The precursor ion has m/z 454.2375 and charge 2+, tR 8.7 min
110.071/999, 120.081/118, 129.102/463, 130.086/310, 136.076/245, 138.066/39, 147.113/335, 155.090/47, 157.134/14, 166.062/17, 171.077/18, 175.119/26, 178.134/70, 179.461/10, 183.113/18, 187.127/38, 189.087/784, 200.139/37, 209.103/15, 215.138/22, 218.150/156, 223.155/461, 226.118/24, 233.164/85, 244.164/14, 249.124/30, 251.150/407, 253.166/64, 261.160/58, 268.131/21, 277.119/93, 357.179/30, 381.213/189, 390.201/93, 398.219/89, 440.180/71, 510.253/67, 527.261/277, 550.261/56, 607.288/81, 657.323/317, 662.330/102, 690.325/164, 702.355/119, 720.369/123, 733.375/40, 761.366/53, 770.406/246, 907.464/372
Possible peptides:
1. HLFEYAK (very high, 99%)
Modified residues: none | Chemical formula: C44H62N10O11 | Calculated monoisotopic mass: 906.4600 Da | Bond coverage: 6 of 6 | Measured neutral mass: 906.460 Da | Order taken from the database: none
What each peak is:
110.071/999 <immonium H>, 120.081/118 <immonium F>, 129.102/463 <y1-H2O>, 130.086/310 <y1-NH3>, 136.076/245 <immonium Y>, 138.066/39 <none>, 147.113/335 <y1>, 155.090/47 <none>, 157.134/14 <none>, 166.062/17 <none>, 171.077/18 <none>, 175.119/26 <none>, 178.134/70 <none>, 179.461/10 <none>, 183.113/18 <none>, 187.127/38 <none>, 189.087/784 <none>, 200.139/37 <y2-H2O>, 209.103/15 <none>, 215.138/22 <none>, 218.150/156 <y2>, 223.155/461 <a2>, 226.118/24 <none>, 233.164/85 <internal-LF-CO>, 244.164/14 <none>, 249.124/30 <internal-FE-CO>, 251.150/407 <b2>, 253.166/64 <none>, 261.160/58 <internal-LF>, 268.131/21 <none>, 277.119/93 <internal-FE>, 357.179/30 <none>, 381.213/189 <y3>, 390.201/93 <internal-LFE>, 398.219/89 <b3>, 440.180/71 <internal-FEY>, 510.253/67 <y4>, 527.261/277 <b4>, 550.261/56 <none>, 607.288/81 <none>, 657.323/317 <y5>, 662.330/102 <a5>, 690.325/164 <b5>, 702.355/119 <none>, 720.369/123 <none>, 733.375/40 <none>, 761.366/53 <b6>, 770.406/246 <y6>, 907.464/372 <parent>

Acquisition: enzyme=trypsin.